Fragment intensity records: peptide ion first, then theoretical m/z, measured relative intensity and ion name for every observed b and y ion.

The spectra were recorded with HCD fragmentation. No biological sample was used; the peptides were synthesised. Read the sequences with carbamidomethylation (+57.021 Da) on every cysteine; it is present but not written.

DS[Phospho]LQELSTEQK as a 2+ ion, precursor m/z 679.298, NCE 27
147.1128;0.090 "y1"
275.1714;0.090 "y2"
283.0326;0.070 "b2"
404.2140;0.090 "y3"
481.7431;0.060 "y8++"
505.2617;0.220 "y4"
524.1752;0.040 "b4"
592.2937;0.790 "y5"
653.2178;0.050 "b5"
705.3777;0.600 "y6"
834.4203;1.000 "y7"
962.4789;0.640 "y8"
1075.5630;0.030 "y9"

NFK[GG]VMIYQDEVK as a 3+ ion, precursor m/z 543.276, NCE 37
147.1128;0.480 "y1"
246.1812;0.370 "y2"
262.1186;0.190 "b2"
375.2238;0.130 "y3"
391.1900;0.030 "y6++"
490.2508;0.590 "y4"
504.2565;0.340 "b3"
603.3250;0.220 "b4"
618.3093;0.460 "y5"
734.3654;0.220 "b5"
781.3727;1.000 "y6"
847.4495;0.060 "b6"
894.4567;0.290 "y7"
1025.4972;0.160 "y8"
1124.5657;0.060 "y9"

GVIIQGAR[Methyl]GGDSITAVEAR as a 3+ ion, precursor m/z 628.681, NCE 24
157.0972;0.060 "b2"
246.1561;0.040 "y2"
270.1812;0.320 "b3"
323.6796;0.040 "y6++"
375.1987;0.040 "y3"
380.2216;0.010 "y7++"
383.2653;0.100 "b4"
474.2671;0.100 "y4"
511.3239;0.030 "b5"
519.7881;0.030 "b11++"
545.3042;0.140 "y5"
563.3042;0.090 "b12++"
619.8462;0.020 "b13++"
623.3309;0.040 "y12++"
646.3519;0.390 "y6"
658.8495;0.050 "y13++"
670.3701;0.040 "b14++"
687.3602;0.650 "y14++"
705.8886;0.010 "b15++"
751.3895;1.000 "y15++"
759.4359;0.030 "y7"
807.9315;0.820 "y16++"
809.4992;0.010 "b8"
846.4680;0.030 "y8"
855.4626;0.010 "b18++"
864.4736;0.320 "y17++"
961.4949;0.010 "y9"
1038.5691;0.010 "b11"
1075.5378;0.020 "y11"
1125.6011;0.060 "b12"
1238.6852;0.020 "b13"

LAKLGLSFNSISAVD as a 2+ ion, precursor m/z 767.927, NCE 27
134.0448;0.080 "y1"
185.1284;0.130 "b2"
233.1132;1.000 "y2"
304.1503;0.140 "y3"
313.2234;0.160 "b3"
391.1823;0.380 "y4"
426.3075;0.200 "b4"
483.3289;0.200 "b5"
504.2664;0.060 "y5"
516.2979;0.110 "b10++"
572.8398;0.150 "b11++"
596.4130;0.440 "b6"
616.3559;0.140 "b12++"
651.8745;0.360 "b13++"
683.4450;0.190 "b7"
701.4086;0.260 "b14++"
705.3414;0.060 "y7"
830.5134;0.140 "b8"
852.4098;0.060 "y8"
939.4418;0.110 "y9"
944.5564;0.150 "b9"
1031.5884;0.240 "b10"
1109.5474;0.050 "y11"
1144.6725;0.530 "b11"
1222.6313;0.060 "y12"
1231.7045;0.240 "b12"
1302.7416;0.540 "b13"
1350.7263;0.080 "y13"